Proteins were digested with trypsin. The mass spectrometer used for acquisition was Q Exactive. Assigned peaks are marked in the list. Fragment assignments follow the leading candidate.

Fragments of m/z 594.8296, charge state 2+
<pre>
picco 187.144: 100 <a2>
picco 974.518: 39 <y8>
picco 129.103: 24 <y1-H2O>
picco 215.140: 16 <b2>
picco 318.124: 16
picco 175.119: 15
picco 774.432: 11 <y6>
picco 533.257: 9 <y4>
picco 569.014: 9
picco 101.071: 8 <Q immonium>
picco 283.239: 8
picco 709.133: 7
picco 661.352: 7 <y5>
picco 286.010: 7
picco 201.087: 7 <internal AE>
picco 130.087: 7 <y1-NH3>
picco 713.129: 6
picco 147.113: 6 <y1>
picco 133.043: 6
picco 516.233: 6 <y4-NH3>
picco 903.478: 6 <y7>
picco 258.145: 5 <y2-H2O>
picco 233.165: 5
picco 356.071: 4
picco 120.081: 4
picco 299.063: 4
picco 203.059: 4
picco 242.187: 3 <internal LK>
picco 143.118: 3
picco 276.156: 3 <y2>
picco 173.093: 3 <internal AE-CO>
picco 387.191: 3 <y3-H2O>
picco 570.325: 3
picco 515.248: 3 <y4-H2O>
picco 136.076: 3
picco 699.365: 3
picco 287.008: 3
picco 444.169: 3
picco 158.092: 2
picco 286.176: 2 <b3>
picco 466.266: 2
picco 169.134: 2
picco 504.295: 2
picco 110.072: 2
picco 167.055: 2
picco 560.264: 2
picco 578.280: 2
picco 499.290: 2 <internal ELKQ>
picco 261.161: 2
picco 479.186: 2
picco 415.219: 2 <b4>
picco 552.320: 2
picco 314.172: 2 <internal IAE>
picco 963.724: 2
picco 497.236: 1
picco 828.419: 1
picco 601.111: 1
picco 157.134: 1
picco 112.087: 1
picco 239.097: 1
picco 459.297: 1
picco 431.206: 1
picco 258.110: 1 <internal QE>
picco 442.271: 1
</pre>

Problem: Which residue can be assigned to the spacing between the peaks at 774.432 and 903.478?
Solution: gap=129.046; residue=glutamate (E); residue mass=129.043

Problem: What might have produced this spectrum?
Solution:
#1 TIAELKQEEK	confident